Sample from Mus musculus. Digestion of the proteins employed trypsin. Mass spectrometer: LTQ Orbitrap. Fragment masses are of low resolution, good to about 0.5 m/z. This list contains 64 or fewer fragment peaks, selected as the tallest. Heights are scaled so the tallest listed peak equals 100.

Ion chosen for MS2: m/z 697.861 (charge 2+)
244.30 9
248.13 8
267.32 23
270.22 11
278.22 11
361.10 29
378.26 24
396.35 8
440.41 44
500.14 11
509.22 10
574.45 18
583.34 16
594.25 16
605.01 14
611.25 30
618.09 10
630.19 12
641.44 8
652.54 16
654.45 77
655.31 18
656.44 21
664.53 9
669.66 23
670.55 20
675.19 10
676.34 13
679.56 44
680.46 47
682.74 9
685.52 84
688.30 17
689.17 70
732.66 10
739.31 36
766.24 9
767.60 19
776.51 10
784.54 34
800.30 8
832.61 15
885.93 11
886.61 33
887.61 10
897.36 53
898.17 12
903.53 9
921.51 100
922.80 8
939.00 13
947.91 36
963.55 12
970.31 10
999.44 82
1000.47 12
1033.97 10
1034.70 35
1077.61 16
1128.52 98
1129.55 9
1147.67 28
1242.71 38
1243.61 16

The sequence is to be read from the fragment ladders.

The neutral mass calculated from the precursor m/z 697.861 and charge 2+ is 1393.707 Da.

Reading the y ions from the C-terminus, with water plus a proton (19.018) as the start:
y2 267.32: +248.30 = maybe F + T, or M(+15.99) + T; order not shown
y3 396.35: +129.03 = E
y4 509.22: +112.87 = L/I
y5 656.44: +147.22 = F
y6 784.54: +128.10 = K/Q
y7 921.51: +136.97 = H
y8 1034.70: +113.19 = L/I
y9 1147.67: +112.97 = L/I
Subtract the last y ion from the whole peptide (MH+): 247.04 = maybe C(+57.02) + S; order not shown

b ladder from the N-terminus, baseline proton = 1.007:
b2 248.13: +247.12 = maybe C(+57.02) + S; order not shown
b3 361.10: +112.97 = L/I
b5 611.25: +250.15 = maybe H + L/I, or S + Y; order not shown
b6 739.31: +128.06 = K/Q
b7 886.61: +147.30 = F
b8 999.44: +112.83 = L/I
b9 1128.52: +129.08 = E
b10 1242.71: +114.19 = N
Interval from the last b ion to the full peptide (MH+ less H2O): 133.99 = residues not identified by this step

These singly charged ions give only part of the sequence: {247.12}LLH(K/Q)FLEN{133.99}. L stands for leucine or isoleucine, which have the same mass.

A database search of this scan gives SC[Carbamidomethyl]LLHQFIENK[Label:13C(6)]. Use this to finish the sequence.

247.12 = SC[Carbamidomethyl] (calculated 247.063)
133.99 = K[Label:13C(6)] (calculated 134.115)
Its calculated mass is 1393.712 Da, and the precursor gives 1393.707.

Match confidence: 99%
Assigned peaks:
267.32  y2+
396.35  y3+
509.22  y4+
656.44  y5+
784.54  y6+
921.51  y7+
1034.70  y8+
1147.67  y9+
574.45  y9++
654.45  y10++
248.13  b2+
361.10  b3+
611.25  b5+
739.31  b6+
886.61  b7+
999.44  b8+
1128.52  b9+
1242.71  b10+
378.26  y3-H2O+
903.53  y7-H2O+
689.17  parent-H2O++
887.61  b7+ M+1
1000.47  b8+ M+1
1129.55  b9+ M+1
1243.61  b10+ M+1